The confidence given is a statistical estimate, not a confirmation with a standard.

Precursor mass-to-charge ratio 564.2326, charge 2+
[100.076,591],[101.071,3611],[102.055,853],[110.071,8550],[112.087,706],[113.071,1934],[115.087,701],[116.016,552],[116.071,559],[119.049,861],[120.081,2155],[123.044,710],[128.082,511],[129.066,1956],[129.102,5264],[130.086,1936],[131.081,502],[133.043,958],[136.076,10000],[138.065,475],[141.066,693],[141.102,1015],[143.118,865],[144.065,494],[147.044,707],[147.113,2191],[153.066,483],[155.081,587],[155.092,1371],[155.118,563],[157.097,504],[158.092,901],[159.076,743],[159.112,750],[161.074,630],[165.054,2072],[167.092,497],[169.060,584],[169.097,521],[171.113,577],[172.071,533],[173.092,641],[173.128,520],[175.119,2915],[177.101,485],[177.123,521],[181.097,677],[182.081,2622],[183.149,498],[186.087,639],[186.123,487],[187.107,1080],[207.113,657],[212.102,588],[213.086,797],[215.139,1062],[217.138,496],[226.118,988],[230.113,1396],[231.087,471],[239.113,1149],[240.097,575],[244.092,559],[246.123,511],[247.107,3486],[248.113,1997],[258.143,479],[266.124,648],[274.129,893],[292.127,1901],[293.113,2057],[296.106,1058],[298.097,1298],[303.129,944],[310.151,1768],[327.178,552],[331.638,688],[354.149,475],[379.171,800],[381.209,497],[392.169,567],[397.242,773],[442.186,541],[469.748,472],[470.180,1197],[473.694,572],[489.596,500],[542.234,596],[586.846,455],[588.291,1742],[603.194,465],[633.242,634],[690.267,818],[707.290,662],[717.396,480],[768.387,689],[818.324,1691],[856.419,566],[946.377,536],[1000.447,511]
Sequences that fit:
  ATHC(cam)YGQQY 85%
Elemental formula: C48H66N14O16S | Calculated monoisotopic mass: 1126.4502 Da | Mass error: +0.4 ppm | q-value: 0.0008 | Organism: Brugia malayi | Measured neutral mass: 1126.451 Da
Ion assignments: 101.071 [imm(Q)], 110.071 [imm(H)], 133.043 [imm(C(cam))], 136.076 [imm(Y)], 155.081 [b2-H2O], 173.092 [b2], 182.081 [y1], 292.127 [y2-H2O], 293.113 [y2-NH3], 310.151 [b3], 442.186 [a4], 470.180 [b4], 473.694 [b8++], 633.242 [b5], 690.267 [b6], 818.324 [b7], 946.377 [b8]

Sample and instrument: This sample is of Brugia malayi origin. Experimental condition: material: microfilariae; time: microfilariae; treatment: PNGase F deglycosylation in 18O water; extract: total tryptic peptides (no enrichment). Digestion: trypsin. Mass spectrometer Q Exactive, fragmentation HCD.